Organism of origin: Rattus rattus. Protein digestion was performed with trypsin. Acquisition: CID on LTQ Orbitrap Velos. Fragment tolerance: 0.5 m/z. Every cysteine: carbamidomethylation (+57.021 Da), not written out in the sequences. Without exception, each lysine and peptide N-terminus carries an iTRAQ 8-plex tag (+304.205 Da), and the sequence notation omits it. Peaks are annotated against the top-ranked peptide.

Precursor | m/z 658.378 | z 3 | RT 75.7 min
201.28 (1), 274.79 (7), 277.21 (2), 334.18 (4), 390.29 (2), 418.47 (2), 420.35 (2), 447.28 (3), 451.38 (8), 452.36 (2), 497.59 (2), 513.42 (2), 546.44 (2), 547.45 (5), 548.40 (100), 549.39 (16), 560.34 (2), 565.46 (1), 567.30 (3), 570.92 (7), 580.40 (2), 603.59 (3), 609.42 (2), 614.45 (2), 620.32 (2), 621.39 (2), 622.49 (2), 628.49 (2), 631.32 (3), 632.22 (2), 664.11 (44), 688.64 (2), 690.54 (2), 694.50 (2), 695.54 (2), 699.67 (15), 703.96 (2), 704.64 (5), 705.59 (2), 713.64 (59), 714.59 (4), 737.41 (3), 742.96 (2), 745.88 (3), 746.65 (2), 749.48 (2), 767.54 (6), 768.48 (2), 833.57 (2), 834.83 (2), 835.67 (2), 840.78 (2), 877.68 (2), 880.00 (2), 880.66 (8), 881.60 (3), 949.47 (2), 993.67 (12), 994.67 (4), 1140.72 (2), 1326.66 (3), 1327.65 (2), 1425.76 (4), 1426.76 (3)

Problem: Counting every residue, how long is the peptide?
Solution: Its length is 12 residues.

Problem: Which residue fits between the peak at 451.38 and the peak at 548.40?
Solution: The gap amounts to 97.02; the matching residue is proline (P) at residue mass 97.05.

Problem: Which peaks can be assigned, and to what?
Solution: [(451.38, "y1 +K"), (548.40, "y2 +P"), (274.79, "y2++"), (547.45, "y7++"), (703.96, "y10++ +SIL"), (567.30, "b2 +DF"), (767.54, "b4 +SI"), (880.66, "b5 +L"), (993.67, "b6 +L"), (497.59, "b6++"), (1140.72, "b7 +M[+15.9949]"), (570.92, "b7++"), (1326.66, "b9 +EG"), (664.11, "b9++"), (1425.76, "b10 +V"), (713.64, "b10++"), (452.36, "y1 iso1"), (768.48, "b4 iso1"), (881.60, "b5 iso1"), (994.67, "b6 iso1"), (1327.65, "b9 iso1"), (1426.76, "b10 iso1")]

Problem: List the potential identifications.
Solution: DFSILLM[+15.9949]EGVPK (99%)

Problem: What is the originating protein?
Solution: Proton-coupled zinc antiporter SLC30A8 (Slc30a8, P0CE46, Rattus norvegicus), residues 268 to 279.

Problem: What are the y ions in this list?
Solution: y1, y2, y7 and y10.

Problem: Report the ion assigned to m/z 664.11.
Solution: m/z 664.11 corresponds to b9++, i.e. the first 9 residues (DFSILLMEG), charge 2+.

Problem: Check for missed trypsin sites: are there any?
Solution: It has none.